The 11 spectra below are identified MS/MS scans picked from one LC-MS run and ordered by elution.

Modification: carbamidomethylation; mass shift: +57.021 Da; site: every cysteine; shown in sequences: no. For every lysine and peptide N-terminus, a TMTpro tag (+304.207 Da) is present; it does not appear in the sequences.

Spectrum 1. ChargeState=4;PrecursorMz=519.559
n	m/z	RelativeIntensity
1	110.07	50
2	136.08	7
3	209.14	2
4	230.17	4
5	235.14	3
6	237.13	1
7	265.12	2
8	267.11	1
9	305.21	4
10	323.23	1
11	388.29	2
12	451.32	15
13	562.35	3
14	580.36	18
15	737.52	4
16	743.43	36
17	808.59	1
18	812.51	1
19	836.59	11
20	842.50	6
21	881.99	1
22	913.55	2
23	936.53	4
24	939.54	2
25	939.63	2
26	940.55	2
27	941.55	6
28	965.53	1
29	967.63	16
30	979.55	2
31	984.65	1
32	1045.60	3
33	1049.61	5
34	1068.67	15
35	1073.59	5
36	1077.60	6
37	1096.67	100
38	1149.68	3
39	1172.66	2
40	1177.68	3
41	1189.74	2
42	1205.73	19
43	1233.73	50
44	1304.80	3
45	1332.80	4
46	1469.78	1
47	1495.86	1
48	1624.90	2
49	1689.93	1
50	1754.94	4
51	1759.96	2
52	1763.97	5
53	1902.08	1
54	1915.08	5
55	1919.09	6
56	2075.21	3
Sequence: KVMEHVYEK (almost certain, 99%)
Formula: C76[13C]21H158N16[15N]6O24S | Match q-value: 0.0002
Annotation: y1 = 451.32, y2 = 580.36, y3 = 743.43, y4 = 842.50, y5 = 979.55, b1 = 737.52, b2 = 836.59, b3 = 967.63, b4 = 1096.67, b5 = 1233.73, b6 = 1332.80, b7 = 1495.86, b8 = 1624.90, y2-H2O = 562.35, a2 = 808.59, a3 = 939.63, a4 = 1068.67, a5 = 1205.73, a6 = 1304.80, precursor = 2075.21, int(HV-CO) = 209.14, int(HV) = 237.13, int(EH) = 267.11, immonium H = 110.07, immonium Y = 136.08, whole tag = 305.21

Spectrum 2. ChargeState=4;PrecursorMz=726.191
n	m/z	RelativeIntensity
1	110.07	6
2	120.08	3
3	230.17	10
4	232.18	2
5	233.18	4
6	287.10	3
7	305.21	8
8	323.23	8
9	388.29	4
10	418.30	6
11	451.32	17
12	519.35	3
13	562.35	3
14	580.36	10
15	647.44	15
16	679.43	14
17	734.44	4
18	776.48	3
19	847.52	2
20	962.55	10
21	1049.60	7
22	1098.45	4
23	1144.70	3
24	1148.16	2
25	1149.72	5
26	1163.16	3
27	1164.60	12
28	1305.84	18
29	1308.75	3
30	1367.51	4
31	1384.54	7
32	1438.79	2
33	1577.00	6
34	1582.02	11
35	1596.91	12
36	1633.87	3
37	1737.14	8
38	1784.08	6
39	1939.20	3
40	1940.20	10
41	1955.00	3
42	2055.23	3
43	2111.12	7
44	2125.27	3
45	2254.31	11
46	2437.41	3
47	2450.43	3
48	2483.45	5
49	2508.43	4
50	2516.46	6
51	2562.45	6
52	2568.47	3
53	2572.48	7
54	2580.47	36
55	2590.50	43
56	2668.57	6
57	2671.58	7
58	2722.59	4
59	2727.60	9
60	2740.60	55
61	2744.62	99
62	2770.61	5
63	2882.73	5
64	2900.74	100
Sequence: LTQSLDSDKPKEPVK (almost certain, 99%)
Formula: C105[13C]28H225N23[15N]8O38 | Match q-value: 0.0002
Annotation: y1 = 451.32, y3 = 647.44, y4 = 776.48, y6 = 1305.84, y9 = 1940.20, y10 = 2055.23, b1 = 418.30, b2 = 519.35, b4 = 734.44, b5 = 847.52, b6 = 962.55, b8 = 1164.60, b9 = 1596.91, whole tag = 305.21

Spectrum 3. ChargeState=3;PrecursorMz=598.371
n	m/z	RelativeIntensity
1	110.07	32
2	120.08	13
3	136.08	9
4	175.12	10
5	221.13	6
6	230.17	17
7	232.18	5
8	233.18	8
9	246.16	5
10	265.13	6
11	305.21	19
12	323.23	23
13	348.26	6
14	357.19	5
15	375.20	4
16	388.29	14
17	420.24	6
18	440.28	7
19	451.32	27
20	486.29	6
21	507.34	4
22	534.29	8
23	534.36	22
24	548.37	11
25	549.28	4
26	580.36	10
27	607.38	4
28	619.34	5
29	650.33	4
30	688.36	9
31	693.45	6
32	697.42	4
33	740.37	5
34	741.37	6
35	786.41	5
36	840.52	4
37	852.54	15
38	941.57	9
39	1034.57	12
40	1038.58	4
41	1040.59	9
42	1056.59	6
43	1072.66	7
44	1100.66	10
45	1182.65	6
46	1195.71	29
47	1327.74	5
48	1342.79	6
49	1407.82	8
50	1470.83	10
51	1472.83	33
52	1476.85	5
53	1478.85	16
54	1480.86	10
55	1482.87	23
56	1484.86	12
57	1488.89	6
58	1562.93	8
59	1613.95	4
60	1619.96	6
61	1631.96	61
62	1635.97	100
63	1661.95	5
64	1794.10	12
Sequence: KDTFLEK (highly likely, 90%)
Formula: C64[13C]21H140N12[15N]6O22 | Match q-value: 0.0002
Annotation: y1 = 451.32, y2 = 580.36, y3 = 693.45, y4 = 840.52, y5 = 941.57, y6 = 1056.59, b2 = 852.54, b4 = 1100.66, b5²⁺ = 607.38, b6 = 1342.79, y6-H2O = 1038.58, a4 = 1072.66, immonium F = 120.08, whole tag = 305.21

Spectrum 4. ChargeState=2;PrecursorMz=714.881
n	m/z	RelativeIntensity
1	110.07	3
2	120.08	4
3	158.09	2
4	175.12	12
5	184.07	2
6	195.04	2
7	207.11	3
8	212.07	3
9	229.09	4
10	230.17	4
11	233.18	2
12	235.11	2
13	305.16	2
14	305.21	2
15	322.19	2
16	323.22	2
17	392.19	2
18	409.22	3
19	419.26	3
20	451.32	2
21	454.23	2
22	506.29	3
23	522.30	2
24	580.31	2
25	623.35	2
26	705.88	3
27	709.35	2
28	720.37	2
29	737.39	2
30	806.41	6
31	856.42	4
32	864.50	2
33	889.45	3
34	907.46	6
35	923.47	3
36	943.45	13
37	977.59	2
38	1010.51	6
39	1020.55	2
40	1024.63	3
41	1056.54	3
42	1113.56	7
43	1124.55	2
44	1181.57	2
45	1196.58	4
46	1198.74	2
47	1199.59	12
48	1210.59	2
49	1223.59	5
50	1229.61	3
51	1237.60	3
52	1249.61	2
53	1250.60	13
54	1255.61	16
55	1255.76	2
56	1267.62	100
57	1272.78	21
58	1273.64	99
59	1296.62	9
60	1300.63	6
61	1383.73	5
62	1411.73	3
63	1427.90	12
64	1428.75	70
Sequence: NSWNTISFR (highly likely, 90%)
Formula: C58[13C]7H98N16[15N]2O18 | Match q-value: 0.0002
Annotation: y1 = 175.12, y2 = 322.19, y3 = 409.22, y4 = 522.30, y5 = 623.35, y6 = 737.39, y7 = 923.47, y8 = 1010.51, b1 = 419.26, b2 = 506.29, b4 = 806.41, b5 = 907.46, b6 = 1020.55, y1-NH3 = 158.09, y2-NH3 = 305.16, y3-NH3 = 392.19, y6-NH3 = 720.37, b5-H2O = 889.45, precursor-H2O²⁺ = 705.88, precursor = 1428.75, immonium F = 120.08, whole tag = 305.21

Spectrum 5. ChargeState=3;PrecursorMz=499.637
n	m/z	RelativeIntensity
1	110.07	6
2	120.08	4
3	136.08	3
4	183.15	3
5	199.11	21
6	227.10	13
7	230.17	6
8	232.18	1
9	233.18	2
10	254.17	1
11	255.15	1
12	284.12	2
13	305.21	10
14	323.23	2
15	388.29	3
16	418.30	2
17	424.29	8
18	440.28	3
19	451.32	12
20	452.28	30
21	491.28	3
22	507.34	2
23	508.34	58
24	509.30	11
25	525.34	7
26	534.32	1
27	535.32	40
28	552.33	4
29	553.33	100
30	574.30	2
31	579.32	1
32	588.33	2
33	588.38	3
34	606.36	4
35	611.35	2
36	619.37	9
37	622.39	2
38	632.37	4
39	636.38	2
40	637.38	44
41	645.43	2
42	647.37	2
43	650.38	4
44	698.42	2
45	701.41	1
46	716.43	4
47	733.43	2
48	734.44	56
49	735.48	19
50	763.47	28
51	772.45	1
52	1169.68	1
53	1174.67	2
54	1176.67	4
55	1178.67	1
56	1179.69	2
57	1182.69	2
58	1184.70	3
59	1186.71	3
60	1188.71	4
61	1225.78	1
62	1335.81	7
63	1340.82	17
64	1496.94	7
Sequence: FTPLPEGK (almost certain, 99%)
Formula: C58[13C]14H115N11[15N]4O18 | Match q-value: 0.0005
Annotation: y1 = 451.32, y2 = 508.34, y3 = 637.38, y4 = 734.44, b1 = 452.28, b2 = 553.33, b3 = 650.38, b4 = 763.47, y3-H2O = 619.37, y4-H2O = 716.43, b2-H2O = 535.32, b3-H2O = 632.37, a1 = 424.29, a2 = 525.34, a3 = 622.39, a4 = 735.48, int(TP) = 199.11, int(PE) = 227.10, int(PEG) = 284.12, immonium F = 120.08, whole tag = 305.21

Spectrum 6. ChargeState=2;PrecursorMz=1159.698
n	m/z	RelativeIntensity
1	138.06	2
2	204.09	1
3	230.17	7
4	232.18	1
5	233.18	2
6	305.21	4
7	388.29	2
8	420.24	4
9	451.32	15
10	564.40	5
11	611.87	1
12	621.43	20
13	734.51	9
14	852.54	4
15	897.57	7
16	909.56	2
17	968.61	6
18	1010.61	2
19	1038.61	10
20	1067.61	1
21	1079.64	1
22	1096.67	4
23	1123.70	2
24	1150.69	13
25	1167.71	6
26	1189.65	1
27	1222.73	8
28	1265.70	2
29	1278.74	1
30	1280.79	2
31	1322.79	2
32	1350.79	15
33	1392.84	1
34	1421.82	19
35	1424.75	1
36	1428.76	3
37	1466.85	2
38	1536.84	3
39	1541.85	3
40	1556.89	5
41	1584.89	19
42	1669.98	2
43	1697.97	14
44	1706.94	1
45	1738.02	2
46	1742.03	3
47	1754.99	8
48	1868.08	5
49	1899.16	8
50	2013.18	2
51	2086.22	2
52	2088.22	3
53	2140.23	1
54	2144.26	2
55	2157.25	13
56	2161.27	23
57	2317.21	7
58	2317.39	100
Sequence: DKGEIAQAYIGLK (almost certain, 99%)
Formula: C87[13C]21H179N19[15N]6O29 | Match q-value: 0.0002
Annotation: y1 = 451.32, y2 = 564.40, y3 = 621.43, y4 = 734.51, y5 = 897.57, y6 = 968.61, y7 = 1096.67, y8 = 1167.71, y9 = 1280.79, y11 = 1466.85, y12 = 1899.16, b1 = 420.24, b2 = 852.54, b3 = 909.56, b4 = 1038.61, b6 = 1222.73, b6²⁺ = 611.87, b7 = 1350.79, b8 = 1421.82, b9 = 1584.89, b10 = 1697.97, b11 = 1754.99, b12 = 1868.08, y7-NH3 = 1079.64, a4 = 1010.61, a7 = 1322.79, a9 = 1556.89, a10 = 1669.98, precursor-H2O²⁺ = 1150.69, whole tag = 305.21

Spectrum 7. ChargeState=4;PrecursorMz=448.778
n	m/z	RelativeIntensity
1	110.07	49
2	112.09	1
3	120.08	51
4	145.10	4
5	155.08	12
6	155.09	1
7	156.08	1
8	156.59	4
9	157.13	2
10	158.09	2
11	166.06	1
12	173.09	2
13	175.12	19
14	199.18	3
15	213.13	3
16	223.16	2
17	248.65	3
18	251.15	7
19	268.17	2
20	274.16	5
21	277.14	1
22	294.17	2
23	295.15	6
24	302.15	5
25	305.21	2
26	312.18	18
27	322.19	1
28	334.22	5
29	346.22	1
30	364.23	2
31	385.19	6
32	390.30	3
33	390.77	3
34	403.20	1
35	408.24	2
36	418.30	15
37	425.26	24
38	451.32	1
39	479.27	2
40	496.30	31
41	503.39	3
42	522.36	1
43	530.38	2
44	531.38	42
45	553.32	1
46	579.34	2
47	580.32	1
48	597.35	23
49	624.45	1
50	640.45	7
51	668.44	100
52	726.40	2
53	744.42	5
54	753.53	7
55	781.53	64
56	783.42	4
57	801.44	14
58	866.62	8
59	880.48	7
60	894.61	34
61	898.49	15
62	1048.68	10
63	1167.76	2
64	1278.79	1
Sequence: LIHLIPGFTALHR (almost certain, 99%)
Formula: C79[13C]7H139N21[15N]2O18 | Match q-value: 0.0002
Annotation: y1 = 175.12, y2 = 312.18, y2²⁺ = 156.59, y3 = 425.26, y3²⁺ = 213.13, y4 = 496.30, y4²⁺ = 248.65, y5 = 597.35, y6 = 744.42, y7 = 801.44, y8 = 898.49, b1 = 418.30, b2 = 531.38, b3 = 668.44, b4 = 781.53, b5 = 894.61, b7 = 1048.68, y1-NH3 = 158.09, y2-H2O = 294.17, y2-NH3 = 295.15, y3-NH3 = 408.24, y4-NH3 = 479.27, y5-H2O = 579.34, y5-NH3 = 580.32, y6-H2O = 726.40, y7-H2O = 783.42, y8-H2O = 880.48, b9-H2O = 1278.79, a1 = 390.30, a2 = 503.39, a3 = 640.45, a4 = 753.53, a5 = 866.62, int(TA-CO) = 145.10, int(PG) = 155.08, int(TA) = 173.09, int(IPG) = 268.17, int(PGF) = 302.15, int(ALH) = 322.19, int(IHL) = 364.23, int(PGFT) = 403.20, immonium H = 110.07, immonium R-NH3 = 112.09, immonium F = 120.08, whole tag = 305.21

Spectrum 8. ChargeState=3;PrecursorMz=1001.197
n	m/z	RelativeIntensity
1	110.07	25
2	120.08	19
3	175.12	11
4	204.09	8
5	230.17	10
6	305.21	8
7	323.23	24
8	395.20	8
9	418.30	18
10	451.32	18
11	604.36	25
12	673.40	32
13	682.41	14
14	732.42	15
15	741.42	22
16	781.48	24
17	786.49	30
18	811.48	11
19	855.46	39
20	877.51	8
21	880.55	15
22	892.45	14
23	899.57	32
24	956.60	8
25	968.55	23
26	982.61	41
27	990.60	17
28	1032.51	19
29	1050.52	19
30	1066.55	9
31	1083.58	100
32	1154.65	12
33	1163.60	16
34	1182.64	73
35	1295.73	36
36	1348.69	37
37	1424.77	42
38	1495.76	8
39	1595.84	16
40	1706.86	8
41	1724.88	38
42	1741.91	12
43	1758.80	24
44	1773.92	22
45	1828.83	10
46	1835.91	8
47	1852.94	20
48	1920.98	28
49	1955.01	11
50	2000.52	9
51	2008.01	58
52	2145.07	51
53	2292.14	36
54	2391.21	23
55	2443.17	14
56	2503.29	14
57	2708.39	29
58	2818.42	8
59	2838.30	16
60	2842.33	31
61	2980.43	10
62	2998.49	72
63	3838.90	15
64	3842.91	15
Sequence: LLCSVIGGTDQAQWEDITGTTK (highly likely, 90%)
Formula: C118[13C]14H215N29[15N]4O43S | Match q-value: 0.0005
Annotation: y1 = 451.32, y5 = 811.48, b1 = 418.30, b5 = 877.51, b6 = 990.60, b18 = 2292.14, b3-H2O = 673.40, whole tag = 305.21

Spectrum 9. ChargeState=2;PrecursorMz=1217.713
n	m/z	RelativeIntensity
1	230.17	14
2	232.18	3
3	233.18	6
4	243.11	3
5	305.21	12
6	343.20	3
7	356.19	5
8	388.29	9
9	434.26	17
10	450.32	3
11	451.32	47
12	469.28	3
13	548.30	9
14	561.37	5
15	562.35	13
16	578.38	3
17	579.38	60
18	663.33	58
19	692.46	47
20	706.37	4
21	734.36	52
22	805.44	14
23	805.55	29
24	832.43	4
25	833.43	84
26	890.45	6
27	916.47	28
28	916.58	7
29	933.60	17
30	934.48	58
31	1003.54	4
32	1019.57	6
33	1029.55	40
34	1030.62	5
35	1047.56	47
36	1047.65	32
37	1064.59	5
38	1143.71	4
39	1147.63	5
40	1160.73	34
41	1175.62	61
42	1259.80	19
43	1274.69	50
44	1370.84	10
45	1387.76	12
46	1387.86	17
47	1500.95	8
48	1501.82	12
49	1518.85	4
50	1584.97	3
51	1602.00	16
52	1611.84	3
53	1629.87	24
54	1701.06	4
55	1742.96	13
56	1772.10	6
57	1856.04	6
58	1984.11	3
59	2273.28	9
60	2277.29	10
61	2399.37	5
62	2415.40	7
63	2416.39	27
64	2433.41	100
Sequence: ENDAVTIQVLNQLIQK (almost certain, 99%)
Formula: C95[13C]14H186N24[15N]4O33 | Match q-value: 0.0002
Annotation: y1 = 451.32, y2 = 579.38, y3 = 692.46, y4 = 805.55, y5 = 933.60, y6 = 1047.65, y7 = 1160.73, y8 = 1259.80, y9 = 1387.86, y10 = 1500.95, y11 = 1602.00, y12 = 1701.06, y13 = 1772.10, b1 = 434.26, b2 = 548.30, b3 = 663.33, b4 = 734.36, b5 = 833.43, b6 = 934.48, b7 = 1047.56, b8 = 1175.62, b9 = 1274.69, b10 = 1387.76, b11 = 1501.82, b12 = 1629.87, b13 = 1742.96, b14 = 1856.04, b15 = 1984.11, y2-H2O = 561.37, y2-NH3 = 562.35, y5-NH3 = 916.58, y6-NH3 = 1030.62, y7-NH3 = 1143.71, y9-NH3 = 1370.84, y11-NH3 = 1584.97, b6-H2O = 916.47, b7-H2O = 1029.55, a4 = 706.37, a5 = 805.44, a7 = 1019.57, a8 = 1147.63, int(NQ) = 243.11, int(TIQ) = 343.20, int(LNQ) = 356.19, int(LNQL) = 469.28, whole tag = 305.21

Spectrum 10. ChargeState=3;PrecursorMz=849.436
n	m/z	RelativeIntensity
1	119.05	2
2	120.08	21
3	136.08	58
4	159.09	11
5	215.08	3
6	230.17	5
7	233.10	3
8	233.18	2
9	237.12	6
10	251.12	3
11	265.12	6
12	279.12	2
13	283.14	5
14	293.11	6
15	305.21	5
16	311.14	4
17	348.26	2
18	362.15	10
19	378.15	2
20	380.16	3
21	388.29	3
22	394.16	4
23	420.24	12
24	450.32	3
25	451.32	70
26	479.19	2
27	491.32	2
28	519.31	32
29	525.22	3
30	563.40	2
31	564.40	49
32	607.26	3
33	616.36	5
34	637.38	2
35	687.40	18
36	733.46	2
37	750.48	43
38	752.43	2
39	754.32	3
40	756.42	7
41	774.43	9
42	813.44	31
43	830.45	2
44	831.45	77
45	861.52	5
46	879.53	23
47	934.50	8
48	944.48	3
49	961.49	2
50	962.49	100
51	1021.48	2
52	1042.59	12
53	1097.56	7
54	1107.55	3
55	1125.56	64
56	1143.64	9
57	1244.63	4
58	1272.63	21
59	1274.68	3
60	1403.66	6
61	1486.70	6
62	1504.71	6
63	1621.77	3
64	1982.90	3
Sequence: DVPASGMYFMTYEWLK (almost certain, 99%)
Formula: C107[13C]14H178N20[15N]4O31S2 | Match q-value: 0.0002
Annotation: y1 = 451.32, y2 = 564.40, y3 = 750.48, y4 = 879.53, y5 = 1042.59, y6 = 1143.64, y7 = 1274.68, b1 = 420.24, b2 = 519.31, b3 = 616.36, b4 = 687.40, b5 = 774.43, b6 = 831.45, b7 = 962.49, b8 = 1125.56, b9 = 1272.63, b10 = 1403.66, b11 = 1504.71, b14 = 1982.90, y3-NH3 = 733.46, y4-H2O = 861.52, b5-H2O = 756.42, b6-H2O = 813.44, b7-H2O = 944.48, b8-H2O = 1107.55, b11-H2O = 1486.70, a2 = 491.32, a7 = 934.50, a8 = 1097.56, a9 = 1244.63, int(MT-H2O) = 215.08, int(MT) = 233.10, int(TY-CO) = 237.12, int(FM-CO) = 251.12, int(TY) = 265.12, int(FM) = 279.12, int(YF-CO) = 283.14, int(YE) = 293.11, int(YF) = 311.14, int(FMT-H2O) = 362.15, int(FMT) = 380.16, int(TYE) = 394.16, int(YEW) = 479.19, int(PASGMY) = 607.26, immonium F = 120.08, immonium Y = 136.08, immonium W = 159.09, whole tag = 305.21

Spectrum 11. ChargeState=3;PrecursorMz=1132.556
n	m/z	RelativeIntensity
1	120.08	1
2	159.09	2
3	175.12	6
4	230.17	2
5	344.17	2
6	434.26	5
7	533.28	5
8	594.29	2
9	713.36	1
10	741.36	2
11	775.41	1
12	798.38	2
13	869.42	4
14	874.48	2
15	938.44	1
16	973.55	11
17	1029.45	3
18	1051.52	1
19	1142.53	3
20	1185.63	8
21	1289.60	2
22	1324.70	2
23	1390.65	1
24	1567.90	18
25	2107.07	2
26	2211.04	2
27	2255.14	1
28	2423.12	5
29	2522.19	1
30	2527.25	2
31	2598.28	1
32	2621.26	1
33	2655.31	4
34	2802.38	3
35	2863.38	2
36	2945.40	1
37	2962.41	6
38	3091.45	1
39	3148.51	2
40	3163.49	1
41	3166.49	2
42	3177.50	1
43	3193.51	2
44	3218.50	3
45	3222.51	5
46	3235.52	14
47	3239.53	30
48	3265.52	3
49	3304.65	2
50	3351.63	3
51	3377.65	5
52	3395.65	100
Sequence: ECFGACLFTCYDLLRPDVVLETAWR (almost certain, 99%)
Formula: C146[13C]7H232N36[15N]2O43S3 | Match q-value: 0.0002
Annotation: y1 = 175.12, y4 = 533.28, y6 = 775.41, y7 = 874.48, y8 = 973.55, y10 = 1185.63, y13 = 1567.90, y17 = 2107.07, y20 = 2527.25, y21 = 2598.28, y22 = 2655.31, y23 = 2802.38, y24 = 2962.41, b1 = 434.26, b2 = 594.29, b3 = 741.36, b4 = 798.38, b5 = 869.42, b6 = 1029.45, b7 = 1142.53, b8 = 1289.60, b9 = 1390.65, b15 = 2211.04, b17 = 2423.12, b18 = 2522.19, b19 = 2621.26, b21 = 2863.38, y2-NH3 = 344.17, y11-NH3 = 1324.70, y24-NH3 = 2945.40, a3 = 713.36, precursor = 3395.65, immonium F = 120.08, immonium W = 159.09

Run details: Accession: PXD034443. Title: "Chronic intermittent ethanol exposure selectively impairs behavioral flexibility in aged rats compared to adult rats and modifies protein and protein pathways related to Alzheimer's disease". Organism: Rattus norvegicus. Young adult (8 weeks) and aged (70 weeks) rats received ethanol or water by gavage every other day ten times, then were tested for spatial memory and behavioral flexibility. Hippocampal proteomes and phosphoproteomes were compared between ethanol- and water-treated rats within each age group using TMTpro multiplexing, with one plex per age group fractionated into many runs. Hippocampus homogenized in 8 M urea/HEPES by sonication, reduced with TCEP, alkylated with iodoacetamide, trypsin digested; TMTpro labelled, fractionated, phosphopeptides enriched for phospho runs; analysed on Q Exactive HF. Experimental condition: material: hippocampus; time: young adult (8 weeks old at start); tmt mix: ethanol gavage and water gavage rats; fraction: 10. enzyme=trypsin. Note that the instrument was Q Exactive HF.